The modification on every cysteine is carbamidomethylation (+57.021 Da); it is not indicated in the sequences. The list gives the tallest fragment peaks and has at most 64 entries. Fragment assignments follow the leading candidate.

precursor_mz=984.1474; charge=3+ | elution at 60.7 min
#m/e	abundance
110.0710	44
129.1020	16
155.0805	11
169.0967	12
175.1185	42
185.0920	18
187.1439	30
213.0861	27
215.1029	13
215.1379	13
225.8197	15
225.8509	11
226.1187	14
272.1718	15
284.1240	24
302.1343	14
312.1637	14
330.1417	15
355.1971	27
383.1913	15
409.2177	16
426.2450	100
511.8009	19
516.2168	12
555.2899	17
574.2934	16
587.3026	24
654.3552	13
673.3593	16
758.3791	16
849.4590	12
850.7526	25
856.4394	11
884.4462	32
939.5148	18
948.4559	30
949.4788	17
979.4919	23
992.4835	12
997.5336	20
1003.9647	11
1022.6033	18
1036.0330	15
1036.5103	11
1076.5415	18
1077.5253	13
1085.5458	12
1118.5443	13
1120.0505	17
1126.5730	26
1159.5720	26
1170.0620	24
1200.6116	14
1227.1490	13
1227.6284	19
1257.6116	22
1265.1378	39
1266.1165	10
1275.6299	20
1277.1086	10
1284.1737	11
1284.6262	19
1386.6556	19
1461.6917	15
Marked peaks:
110.0710  H immonium
175.1185  y1
215.1029  b2
226.1187  internal PAG
284.1240  b3-H2O
302.1343  b3
355.1971  internal VSPA
383.1913  b4-H2O
587.3026  y4
758.3791  y6
992.4835  y19^2+
1076.5415  y21^2+
1120.0505  y22^2+
1275.6299  y25^2+
1461.6917  y13
Sequences that fit:
  VDSVPDVSPAPSPAGIPHGSQ(-nh3)TIGNHFQR (0.25)
  VDSVPDVSPAPSPAGIPHGSQTIGN(-nh3)HFQR (0.10)
The doubt is over which residue is modified.
Neutral mass: 2949.420 Da

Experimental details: The origin of the sample is Homo sapiens. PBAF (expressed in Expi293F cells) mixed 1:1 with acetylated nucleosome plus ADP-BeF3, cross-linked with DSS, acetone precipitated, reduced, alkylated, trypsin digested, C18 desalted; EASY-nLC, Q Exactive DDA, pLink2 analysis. The sample: strain: Expi293F; material: purified recombinant PBAF complex bound to acetylated nucleosome; treatment: DSS cross-linking with ADP-BeF3. Proteins were cut into peptides with trypsin. Acquisition: HCD on Q Exactive.